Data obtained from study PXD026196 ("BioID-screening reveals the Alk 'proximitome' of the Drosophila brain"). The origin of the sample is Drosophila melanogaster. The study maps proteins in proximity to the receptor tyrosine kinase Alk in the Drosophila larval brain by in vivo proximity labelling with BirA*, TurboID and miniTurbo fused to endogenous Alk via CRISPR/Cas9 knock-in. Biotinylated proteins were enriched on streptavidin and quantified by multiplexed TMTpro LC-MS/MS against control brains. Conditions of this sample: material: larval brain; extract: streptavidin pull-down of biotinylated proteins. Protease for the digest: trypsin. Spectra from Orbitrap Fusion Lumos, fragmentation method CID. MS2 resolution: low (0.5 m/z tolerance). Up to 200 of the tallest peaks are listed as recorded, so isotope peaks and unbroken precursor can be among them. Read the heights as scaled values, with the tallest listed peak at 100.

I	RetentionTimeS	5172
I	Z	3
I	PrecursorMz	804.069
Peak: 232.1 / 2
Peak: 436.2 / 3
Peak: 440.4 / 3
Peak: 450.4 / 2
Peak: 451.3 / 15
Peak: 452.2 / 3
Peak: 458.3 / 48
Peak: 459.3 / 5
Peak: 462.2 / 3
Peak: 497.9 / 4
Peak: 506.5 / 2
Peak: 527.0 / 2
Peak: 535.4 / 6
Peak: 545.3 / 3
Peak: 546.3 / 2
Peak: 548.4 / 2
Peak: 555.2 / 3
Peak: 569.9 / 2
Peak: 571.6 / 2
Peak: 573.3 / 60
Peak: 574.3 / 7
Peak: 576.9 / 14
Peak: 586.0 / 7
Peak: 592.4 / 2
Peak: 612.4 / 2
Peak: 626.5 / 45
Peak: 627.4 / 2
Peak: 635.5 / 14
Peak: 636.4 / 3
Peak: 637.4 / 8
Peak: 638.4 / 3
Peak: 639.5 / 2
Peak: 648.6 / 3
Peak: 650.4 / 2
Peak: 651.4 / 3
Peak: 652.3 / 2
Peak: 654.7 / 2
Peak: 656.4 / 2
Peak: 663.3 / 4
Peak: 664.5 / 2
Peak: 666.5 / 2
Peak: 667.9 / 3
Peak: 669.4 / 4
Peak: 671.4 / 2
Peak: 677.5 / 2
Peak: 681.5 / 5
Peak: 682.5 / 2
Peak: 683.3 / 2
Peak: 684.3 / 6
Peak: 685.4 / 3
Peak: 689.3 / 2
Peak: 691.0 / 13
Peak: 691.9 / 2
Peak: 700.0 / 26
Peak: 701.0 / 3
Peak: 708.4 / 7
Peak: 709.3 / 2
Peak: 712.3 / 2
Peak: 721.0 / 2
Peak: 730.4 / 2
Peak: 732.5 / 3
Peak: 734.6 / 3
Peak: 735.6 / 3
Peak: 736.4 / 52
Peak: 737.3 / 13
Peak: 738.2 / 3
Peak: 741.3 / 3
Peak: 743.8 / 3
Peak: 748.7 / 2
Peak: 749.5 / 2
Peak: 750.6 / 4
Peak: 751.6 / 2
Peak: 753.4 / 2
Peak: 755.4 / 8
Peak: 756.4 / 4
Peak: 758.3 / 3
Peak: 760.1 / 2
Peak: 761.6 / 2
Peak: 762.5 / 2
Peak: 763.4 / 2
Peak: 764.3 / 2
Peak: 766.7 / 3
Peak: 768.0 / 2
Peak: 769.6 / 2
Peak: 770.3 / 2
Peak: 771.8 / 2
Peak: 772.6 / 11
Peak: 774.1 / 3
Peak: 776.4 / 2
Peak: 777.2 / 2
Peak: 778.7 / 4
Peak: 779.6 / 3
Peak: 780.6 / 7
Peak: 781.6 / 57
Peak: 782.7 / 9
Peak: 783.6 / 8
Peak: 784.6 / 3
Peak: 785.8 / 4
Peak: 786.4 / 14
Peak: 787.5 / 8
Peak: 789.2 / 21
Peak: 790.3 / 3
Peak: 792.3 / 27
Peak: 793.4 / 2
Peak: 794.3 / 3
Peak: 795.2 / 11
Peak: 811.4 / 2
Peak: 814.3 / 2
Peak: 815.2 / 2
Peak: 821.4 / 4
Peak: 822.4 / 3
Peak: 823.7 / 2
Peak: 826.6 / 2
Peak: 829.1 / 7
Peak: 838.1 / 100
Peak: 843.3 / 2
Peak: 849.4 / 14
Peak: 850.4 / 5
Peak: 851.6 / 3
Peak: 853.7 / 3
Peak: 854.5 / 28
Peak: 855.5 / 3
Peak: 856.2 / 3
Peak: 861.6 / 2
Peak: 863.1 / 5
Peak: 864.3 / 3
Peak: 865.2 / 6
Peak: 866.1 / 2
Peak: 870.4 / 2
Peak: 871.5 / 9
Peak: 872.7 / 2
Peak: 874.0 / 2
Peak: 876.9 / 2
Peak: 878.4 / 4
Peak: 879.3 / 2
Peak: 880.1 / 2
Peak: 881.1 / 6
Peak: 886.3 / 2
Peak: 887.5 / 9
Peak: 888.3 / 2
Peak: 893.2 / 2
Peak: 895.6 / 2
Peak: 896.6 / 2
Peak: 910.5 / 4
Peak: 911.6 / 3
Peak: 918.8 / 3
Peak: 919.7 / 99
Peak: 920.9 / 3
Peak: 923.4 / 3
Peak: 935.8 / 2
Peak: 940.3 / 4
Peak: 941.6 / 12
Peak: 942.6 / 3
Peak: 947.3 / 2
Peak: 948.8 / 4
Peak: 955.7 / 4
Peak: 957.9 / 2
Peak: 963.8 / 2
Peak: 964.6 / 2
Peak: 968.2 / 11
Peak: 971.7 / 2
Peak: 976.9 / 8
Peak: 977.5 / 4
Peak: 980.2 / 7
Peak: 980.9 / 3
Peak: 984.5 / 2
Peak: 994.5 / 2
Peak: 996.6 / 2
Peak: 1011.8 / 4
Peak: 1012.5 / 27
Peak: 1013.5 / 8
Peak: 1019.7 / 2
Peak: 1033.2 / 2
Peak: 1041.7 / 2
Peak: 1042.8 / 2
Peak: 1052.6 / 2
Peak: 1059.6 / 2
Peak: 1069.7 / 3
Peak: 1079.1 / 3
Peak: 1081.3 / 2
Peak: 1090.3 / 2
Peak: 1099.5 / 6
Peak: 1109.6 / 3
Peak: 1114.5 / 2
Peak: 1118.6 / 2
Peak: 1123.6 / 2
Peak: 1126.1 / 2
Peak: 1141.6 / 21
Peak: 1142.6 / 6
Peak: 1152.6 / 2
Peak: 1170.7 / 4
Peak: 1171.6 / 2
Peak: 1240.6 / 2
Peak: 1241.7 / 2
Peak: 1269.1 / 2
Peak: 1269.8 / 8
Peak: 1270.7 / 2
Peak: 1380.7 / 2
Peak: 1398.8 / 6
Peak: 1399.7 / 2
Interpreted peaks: 458.3 y(4) | 573.3 y(5) +D | 736.4 y(6) +Y | 849.4 y(7) +L | 1012.5 y(8) +Y | 1141.6 y(9) +E | 436.2 b(1) +[TMTpro]-M | 535.4 b(2) +V | 755.4 b(4) +GY | 854.5 b(5) +V | 941.6 b(6) +S | 1170.7 b(9) +AGT | 1269.8 b(10) +V | 635.5 b(10)(2+) | 781.6 b(12)(2+) +EY | 838.1 b(13)(2+) +L | 919.7 b(14)(2+) +Y | 576.9 b(9)-H2O(2+) | 626.5 b(10)-H2O(2+) | 772.6 b(12)-H2O(2+) | 968.2 b(15)-H2O(2+) | 691.0 b(11)-H2O(2+) or y(12)-H2O(2+) | 700.0 y(12)(2+) or b(11)(2+) | 459.3 y(4)+i | 574.3 y(5)+i | 737.3 y(6)+i | 756.4 b(4)+i | 850.4 y(7)+i | 855.5 b(5)+i | 942.6 b(6)+i | 1013.5 y(8)+i | 1142.6 y(9)+i | 1171.6 b(9)+i | 1270.7 b(10)+i
Rank 1: [TMTpro]-MVGYVSAGTVEYLYDPEGR (prob. 0.99)
PTMs: a TMTpro tag on the N-terminus
Explained intensity: 57%
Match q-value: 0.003